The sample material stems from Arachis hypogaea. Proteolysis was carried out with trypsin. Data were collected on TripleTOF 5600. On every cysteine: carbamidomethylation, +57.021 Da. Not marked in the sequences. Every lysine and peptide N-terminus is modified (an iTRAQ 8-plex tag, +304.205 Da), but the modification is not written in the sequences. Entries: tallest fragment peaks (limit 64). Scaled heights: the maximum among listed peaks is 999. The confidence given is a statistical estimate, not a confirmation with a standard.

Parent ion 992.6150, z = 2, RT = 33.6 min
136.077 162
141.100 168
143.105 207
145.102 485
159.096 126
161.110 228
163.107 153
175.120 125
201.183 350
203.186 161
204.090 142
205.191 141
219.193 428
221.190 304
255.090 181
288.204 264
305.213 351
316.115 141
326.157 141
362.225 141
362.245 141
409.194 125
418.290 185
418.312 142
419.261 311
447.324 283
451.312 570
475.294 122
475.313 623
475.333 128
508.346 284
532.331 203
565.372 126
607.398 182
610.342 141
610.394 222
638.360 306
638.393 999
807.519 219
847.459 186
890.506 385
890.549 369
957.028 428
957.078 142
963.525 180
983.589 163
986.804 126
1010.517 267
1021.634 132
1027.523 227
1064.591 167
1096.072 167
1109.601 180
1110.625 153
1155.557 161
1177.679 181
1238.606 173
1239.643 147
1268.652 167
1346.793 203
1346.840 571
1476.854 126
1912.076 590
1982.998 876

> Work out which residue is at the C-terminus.
Lysine, symbol K.

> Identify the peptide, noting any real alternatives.
GLYPVETISIVGK (prob. 98%)

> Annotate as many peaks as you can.
- y1, 451.312
- y2, 508.346
- y3, 607.398
- y5, 807.519
- y10, 1346.840
- b2, 475.313
- b3, 638.393
- b7, 1064.591
- b8, 1177.679
- b11, 1476.854
- a2, 447.324
- a3, 610.394
- precursor-H2O²⁺, 983.589
- imm Y, 136.077
- tag ion, 305.213

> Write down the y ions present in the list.
y1, y2, y3, y5 and y10.